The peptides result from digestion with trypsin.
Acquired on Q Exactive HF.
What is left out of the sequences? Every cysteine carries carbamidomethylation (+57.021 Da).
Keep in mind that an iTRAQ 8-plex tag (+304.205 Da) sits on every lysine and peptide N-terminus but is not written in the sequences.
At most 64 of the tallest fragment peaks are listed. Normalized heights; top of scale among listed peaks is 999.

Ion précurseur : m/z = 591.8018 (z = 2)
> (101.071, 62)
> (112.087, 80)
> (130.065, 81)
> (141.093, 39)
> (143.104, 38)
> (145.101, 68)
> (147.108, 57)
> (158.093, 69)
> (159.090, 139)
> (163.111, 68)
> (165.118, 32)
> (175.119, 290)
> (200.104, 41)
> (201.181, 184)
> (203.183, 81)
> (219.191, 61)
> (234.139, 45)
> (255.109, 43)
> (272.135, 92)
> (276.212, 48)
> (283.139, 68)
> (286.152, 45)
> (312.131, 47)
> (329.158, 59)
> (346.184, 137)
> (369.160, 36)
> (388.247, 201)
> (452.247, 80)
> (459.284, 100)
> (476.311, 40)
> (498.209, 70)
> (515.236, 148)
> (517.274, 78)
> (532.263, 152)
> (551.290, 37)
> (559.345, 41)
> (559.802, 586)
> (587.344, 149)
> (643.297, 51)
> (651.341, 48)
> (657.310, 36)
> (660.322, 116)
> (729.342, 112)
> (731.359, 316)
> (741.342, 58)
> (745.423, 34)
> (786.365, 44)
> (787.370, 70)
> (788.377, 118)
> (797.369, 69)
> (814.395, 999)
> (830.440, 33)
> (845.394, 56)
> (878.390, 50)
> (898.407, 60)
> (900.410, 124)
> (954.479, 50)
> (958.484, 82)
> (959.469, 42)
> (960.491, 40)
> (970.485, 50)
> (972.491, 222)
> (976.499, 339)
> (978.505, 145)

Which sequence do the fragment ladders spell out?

The precursor m/z of 591.8018 at charge 2+ translates to a neutral mass of 1181.589 Da.

For the y series, read from the C-terminus and start from water plus a proton (19.018):
y1 175.119: +156.101 = R
y3 346.184: +171.065 = a gap, perhaps G + N
y4 532.263: +186.079 = W
y5 660.322: +128.059 = Q
y6 731.359: +71.037 = A
Intact peptide (MH+) less the final y ion: 451.24 = M(+15.99) with the terminal +304.21

Take a proton (1.007) as the start and read the b series from the N-terminus:
b1 452.247: +451.240 = M(+15.99) with the terminal +304.21
b3 651.341: +199.094 = a gap, perhaps A + Q

Reading, N- to C-terminus: M(+15.99)AQW[gap 171.065]R (unresolved stretches are given as masses).

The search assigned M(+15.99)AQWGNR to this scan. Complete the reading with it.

The gap of 171.065 is GN, calculated 171.064.
Whole peptide: calculated 1181.592 Da, measured 1181.589.

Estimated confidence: 99%
Ions assigned: 175.119 = y_1 | 346.184 = y_3 | 532.263 = y_4 | 660.322 = y_5 | 731.359 = y_6 | 452.247 = b_1 | 651.341 = b_3 | 158.093 = y_1-NH3 | 272.135 = y_2-NH3 | 329.158 = y_3-NH3 | 515.236 = y_4-NH3 | 643.297 = y_5-NH3 | 459.284 = b_2-CH4SO | 587.344 = b_3-CH4SO | 559.802 = parent-CH4SO++ | 101.071 = immonium Q | 112.087 = immonium R-NH3 | 159.090 = immonium W